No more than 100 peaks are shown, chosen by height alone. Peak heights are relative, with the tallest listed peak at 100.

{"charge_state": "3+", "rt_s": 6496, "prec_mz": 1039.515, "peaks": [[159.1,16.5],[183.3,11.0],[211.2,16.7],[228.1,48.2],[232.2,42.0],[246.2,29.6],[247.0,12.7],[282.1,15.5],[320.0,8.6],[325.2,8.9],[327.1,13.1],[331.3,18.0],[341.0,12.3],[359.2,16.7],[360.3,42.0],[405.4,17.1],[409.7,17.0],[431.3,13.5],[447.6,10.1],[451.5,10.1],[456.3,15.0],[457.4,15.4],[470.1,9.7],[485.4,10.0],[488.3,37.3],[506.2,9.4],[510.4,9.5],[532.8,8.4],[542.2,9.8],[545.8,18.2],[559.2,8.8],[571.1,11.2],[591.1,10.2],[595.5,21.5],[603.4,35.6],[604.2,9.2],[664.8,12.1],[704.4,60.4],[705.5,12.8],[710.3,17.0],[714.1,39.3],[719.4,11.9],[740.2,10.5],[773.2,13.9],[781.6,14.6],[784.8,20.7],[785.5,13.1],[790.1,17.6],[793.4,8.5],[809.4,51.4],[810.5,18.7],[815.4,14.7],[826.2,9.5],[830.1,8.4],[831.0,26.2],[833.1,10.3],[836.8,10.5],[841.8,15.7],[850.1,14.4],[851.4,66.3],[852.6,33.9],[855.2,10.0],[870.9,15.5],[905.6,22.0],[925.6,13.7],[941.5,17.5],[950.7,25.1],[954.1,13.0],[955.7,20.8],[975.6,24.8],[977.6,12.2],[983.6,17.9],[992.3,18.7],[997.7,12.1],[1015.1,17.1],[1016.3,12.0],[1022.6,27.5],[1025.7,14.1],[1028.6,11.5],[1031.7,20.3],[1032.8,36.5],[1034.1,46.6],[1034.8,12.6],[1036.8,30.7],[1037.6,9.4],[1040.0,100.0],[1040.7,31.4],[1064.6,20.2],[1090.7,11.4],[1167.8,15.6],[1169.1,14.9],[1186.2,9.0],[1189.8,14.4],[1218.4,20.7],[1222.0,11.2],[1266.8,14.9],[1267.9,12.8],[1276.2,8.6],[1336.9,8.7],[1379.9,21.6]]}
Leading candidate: SSALPPGMQQAVPLAVFGDWNVFTN[Deamidated]GAQGR (0.99)
Elemental formula: C139H210N38O42S
Monoisotopic mass: 3115.5186 Da
Share of listed intensity explained: 32%
Bonds covered: 15 of 29
What each peak is: 232.2 y_2+, 360.3 y_3+, 431.3 y_4+, 488.3 y_5+, 603.4 y_6+, 704.4 y_7+, 851.4 y_8+, 950.7 y_9+, 1064.6 y_10+, 532.8 y_10++, 785.5 y_14++, 975.6 y_18++, 1379.9 y_26++, 246.2 b_3+, 359.2 b_4+, 456.3 b_5+, 997.7 b_10+, 1167.8 b_12+, 228.1 b_3-H2O+, 159.1 Imm-W, 604.2 y_6+ 13C, 705.5 y_7+ 13C, 852.6 y_8+ 13C

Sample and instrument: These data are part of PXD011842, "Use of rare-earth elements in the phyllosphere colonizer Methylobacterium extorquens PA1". The sample was taken from Methylorubrum extorquens PA1. Cleaved with trypsin. The peptide ions were fragmented by HCD; the mass spectrometer was Orbitrap Fusion. Fragment tolerance: 0.5 m/z.